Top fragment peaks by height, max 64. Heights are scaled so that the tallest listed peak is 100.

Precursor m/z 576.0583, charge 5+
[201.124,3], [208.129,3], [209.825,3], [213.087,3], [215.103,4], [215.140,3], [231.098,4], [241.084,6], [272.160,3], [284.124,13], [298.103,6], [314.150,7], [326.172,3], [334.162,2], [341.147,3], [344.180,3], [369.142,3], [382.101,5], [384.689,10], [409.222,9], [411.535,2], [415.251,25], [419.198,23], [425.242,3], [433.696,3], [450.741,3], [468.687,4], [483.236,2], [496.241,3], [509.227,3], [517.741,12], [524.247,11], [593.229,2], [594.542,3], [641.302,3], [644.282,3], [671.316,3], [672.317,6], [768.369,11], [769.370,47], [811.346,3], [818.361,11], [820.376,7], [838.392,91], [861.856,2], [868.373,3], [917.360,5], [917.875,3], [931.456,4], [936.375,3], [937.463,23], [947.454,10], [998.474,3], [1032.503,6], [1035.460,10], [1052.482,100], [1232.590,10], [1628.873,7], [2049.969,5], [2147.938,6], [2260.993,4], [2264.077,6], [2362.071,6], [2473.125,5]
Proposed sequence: EEGAQTLEEDR(+6)AQT(ph)PHEDGGPQPHR(+6) (75%); or EEGAQT(ph)LEEDR(+6)AQTPHEDGGPQPHR(+6) (15%)
Organism: Homo sapiens; Observed mass: 2875.255 Da
Annotated peaks (top candidate): 415.251: y3; 1232.590: y11; 298.103: b3-H2O; 241.084: b2-H2O; 2362.071: y20; 2264.077: y20-H3PO4; 2147.938: y18; 2049.969: y18-H3PO4; 2473.125: y21-NH3; 231.098: a2; 208.129: y3 2+; 369.142: b4-H2O; 272.160: y4 2+; 998.474: y9; 411.535: y11 3+

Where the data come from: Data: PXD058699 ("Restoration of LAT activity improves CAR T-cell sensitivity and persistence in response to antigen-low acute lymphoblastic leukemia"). The sample was prepared from Homo sapiens. Digestion protease: trypsin. Analysis was carried out on Q Exactive HF-X. Peaks come from MaxQuant's processed lists, in which most multiply charged fragments are given as 1+.